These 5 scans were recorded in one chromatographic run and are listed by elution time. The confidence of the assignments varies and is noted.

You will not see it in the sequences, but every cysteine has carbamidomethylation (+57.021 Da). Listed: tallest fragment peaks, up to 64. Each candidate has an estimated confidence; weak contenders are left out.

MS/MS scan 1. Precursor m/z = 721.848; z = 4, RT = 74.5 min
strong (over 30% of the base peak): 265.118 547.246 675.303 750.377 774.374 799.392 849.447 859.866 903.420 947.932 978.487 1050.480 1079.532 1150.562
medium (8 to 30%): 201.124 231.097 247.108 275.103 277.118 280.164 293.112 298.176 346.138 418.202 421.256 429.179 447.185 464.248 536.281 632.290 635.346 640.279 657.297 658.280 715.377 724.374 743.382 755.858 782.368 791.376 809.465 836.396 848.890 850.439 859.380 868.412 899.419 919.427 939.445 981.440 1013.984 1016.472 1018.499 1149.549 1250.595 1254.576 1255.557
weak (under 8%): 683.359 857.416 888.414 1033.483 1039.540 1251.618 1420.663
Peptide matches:
  VKDINDNPPTCPSPVTVFEVQENER, 0.90
PTMs: only the fixed ones
Taxon: Homo sapiens
Peaks accounted for:
418.202,y3
547.246,y4
675.303,y5
774.374,y6
903.420,y7
1050.480,y8
1149.549,y9
1250.595,y10
799.392,b7
1254.576,b11
868.412,b16^2+
265.118,y4-H2O^2+
657.297,y5-H2O
658.280,y5-NH3
782.368,b7-NH3
280.164,int. PVT-H2O
298.176,int. PVT

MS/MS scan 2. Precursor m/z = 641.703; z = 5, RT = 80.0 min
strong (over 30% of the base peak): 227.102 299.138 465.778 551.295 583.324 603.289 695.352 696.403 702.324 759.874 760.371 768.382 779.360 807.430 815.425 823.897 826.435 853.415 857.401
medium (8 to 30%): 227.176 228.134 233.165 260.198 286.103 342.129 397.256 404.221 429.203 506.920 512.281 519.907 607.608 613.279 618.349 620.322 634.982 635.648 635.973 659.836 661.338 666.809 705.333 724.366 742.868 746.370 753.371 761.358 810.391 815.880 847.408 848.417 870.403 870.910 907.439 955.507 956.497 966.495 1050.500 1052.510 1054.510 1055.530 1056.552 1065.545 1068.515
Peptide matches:
  YYQHLYSIHLAEQPEDCTMQLADHIK with an M+1 precursor, 0.85
PTMs: only the fixed ones
Taxon: Homo sapiens
Peaks accounted for:
260.198,y2
397.256,y3
512.281,y4
583.324,y5
696.403,y6
955.507,y8
1056.552,y9
779.360,y13^2+
519.907,y13^3+
705.333,b5
1068.515,b8
603.289,b9^2+
659.836,b10^2+
695.352,b11^2+
759.874,b12^2+
506.920,b12^3+
823.897,b13^2+
807.430,y7-NH3
404.221,y7-NH3^2+
1050.500,b8-H2O
299.138,a2
227.102,int. PE
342.129,int. PED
760.371,b12^2+ isotope

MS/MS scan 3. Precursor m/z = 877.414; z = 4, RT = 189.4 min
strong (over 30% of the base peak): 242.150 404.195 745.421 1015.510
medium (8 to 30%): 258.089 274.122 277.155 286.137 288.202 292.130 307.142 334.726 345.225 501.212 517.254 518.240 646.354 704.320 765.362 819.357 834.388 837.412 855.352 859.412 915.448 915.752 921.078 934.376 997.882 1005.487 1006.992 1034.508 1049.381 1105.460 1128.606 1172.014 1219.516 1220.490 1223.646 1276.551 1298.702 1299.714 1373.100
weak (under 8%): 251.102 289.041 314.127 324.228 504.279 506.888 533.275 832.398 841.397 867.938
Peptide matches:
  GALQYLVPILTQTLTKQDEN[Deamidated]DDDDDWNPCK, 0.30
  GALQYLVPILTQTLTKQDENDDDDDWNPCK with an M+1 precursor, 0.25
  GALQYLVPILTQ[Deamidated]TLTKQDENDDDDDWNPCK, 0.20
  GALQYLVPILTQTLTKQ[Deamidated]DENDDDDDWNPCK, 0.15
Taxon: Homo sapiens
Peaks accounted for (first sequence):
307.142,y2
404.195,y3
518.240,y4
704.320,y5
819.357,y6
934.376,y7
1049.381,y8
1105.460,y18^2+
1276.551,y21^2+
242.150,b3
533.275,b5
646.354,b6
745.421,b7
501.212,y4-NH3
1373.100,y23-NH3^2+
277.155,int. YL
292.130,int. QY
324.228,int. PIL
504.279,int. QYLV

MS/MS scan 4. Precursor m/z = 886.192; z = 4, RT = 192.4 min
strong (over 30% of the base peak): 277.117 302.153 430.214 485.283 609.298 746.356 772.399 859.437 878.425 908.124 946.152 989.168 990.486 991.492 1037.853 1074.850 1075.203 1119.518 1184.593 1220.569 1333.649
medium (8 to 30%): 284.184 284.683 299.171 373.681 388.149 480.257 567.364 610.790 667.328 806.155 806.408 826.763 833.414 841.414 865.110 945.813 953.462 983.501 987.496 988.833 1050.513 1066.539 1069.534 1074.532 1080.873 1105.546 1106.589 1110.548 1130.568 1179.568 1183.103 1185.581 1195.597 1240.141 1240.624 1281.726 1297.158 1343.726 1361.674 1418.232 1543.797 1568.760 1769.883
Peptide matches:
  MAVQFELEDLNLRPDPEPLLTEMIHEAAYR with an M+1 precursor, 0.90
PTMs: none
Taxon: Homo sapiens
Peaks accounted for:
480.257,y4
609.298,y5
746.356,y6
373.681,y6^2+
859.437,y7
990.486,y8
1119.518,y9
1220.569,y10
610.790,y10^2+
1333.649,y11
667.328,y11^2+
1543.797,y13
772.399,y13^2+
1769.883,y15
991.492,y17^2+
1069.534,y18^2+
1183.103,y20^2+
826.763,y21^3+
1297.158,y22^2+
865.110,y22^3+
1361.674,y23^2+
908.124,y23^3+
1418.232,y24^2+
945.813,y24^3+
988.833,y25^3+
1037.853,y26^3+
302.153,b3
430.214,b4
277.117,int. FE
299.171,int. AVQ
946.152,y24^3+ isotope
989.168,y25^3+ isotope

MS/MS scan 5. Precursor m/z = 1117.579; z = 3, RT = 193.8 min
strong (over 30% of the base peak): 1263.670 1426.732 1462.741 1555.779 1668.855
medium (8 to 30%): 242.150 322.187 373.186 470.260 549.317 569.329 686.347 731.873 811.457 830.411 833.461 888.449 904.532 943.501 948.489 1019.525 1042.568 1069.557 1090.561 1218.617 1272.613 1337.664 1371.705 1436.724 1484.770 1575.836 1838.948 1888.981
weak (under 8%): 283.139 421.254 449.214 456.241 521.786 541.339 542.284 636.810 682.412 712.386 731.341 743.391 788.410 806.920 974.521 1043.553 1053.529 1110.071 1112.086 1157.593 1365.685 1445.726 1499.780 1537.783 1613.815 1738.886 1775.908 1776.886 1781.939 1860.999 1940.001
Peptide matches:
  REYPGQVLVDDVLQYLPFQAADGQVQVFR, 0.99
PTMs: none
Taxon: Homo sapiens
Peaks accounted for:
322.187,y2
421.254,y3
549.317,y4
833.461,y7
948.489,y8
1019.525,y9
1090.561,y10
1218.617,y11
1365.685,y12
1462.741,y13
731.873,y13^2+
1575.836,y14
788.410,y14^2+
1738.886,y15
449.214,b3
731.341,b6
830.411,b7
943.501,b8
1042.568,b9
521.786,b9^2+
1157.593,b10
1272.613,b11
636.810,b11^2+
1371.705,b12
686.347,b12^2+
1484.770,b13
806.920,b14^2+
1775.908,b15
888.449,b15^2+
1888.981,b16
1445.726,y13-NH3
242.150,int. LQ
283.139,int. PGQ
373.186,int. PFQ
456.241,int. DVLQ

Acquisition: The sample originates from Homo sapiens. The sample: material: colon mucosal biopsy (sigmoid colon); clinical group: healthy; treatment: snap frozen; time: 0 min before stabilization; method: label-free nanoLC-MS/MS, Q Exactive Plus, positive HCD. The peptides come from proteins digested with trypsin. Fragmentation technique: HCD.